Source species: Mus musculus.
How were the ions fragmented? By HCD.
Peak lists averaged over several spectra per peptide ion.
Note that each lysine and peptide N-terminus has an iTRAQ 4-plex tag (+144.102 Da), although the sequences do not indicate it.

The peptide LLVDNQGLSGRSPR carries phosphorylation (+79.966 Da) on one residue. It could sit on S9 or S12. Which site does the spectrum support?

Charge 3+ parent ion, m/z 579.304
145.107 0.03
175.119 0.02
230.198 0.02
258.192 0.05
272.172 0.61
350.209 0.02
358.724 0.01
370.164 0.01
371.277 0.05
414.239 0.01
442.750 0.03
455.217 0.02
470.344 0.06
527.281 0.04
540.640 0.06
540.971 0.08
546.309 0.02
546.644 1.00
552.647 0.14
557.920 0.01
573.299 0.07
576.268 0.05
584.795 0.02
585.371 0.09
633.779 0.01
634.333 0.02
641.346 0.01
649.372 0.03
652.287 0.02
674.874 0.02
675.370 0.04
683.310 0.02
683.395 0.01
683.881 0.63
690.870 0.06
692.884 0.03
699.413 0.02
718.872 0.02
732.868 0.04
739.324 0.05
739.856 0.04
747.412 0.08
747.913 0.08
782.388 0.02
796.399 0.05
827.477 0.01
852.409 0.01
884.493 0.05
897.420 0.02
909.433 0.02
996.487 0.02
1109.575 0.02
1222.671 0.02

b11^2 at 649.372 and y5 at 652.287 can be explained by S12 but not by S9. The site is S12, and the peptide is written LLVDNQGLSGRS(+79.97)PR.

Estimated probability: 0.99
Peak labels: 145.107 is intact tag | 175.119 is y1 | 230.198 is a1 | 258.192 is b1 | 272.172 is y2 | 370.164 is y6^2 | 371.277 is b2 | 414.239 is int. LSGR | 455.217 is y8^2 | 470.344 is b3 | 527.281 is y10-98^2 | 546.644 is parent-98^3 | 573.299 is parent-18^3 | 576.268 is y10^2 | 584.795 is y11-98^2 | 585.371 is b4 | 633.779 is y11^2 | 634.333 is y12-98^2 | 641.346 is y6-98 | 649.372 is b11^2 | 652.287 is y5 | 683.310 is y12^2 | 683.881 is b12-98^2 | 690.870 is y13-98^2 | 699.413 is b5 | 732.868 is b12^2 | 739.324 is y6 | 739.856 is y13^2 | 827.477 is b6 | 852.409 is y7 | 884.493 is b7 | 909.433 is y8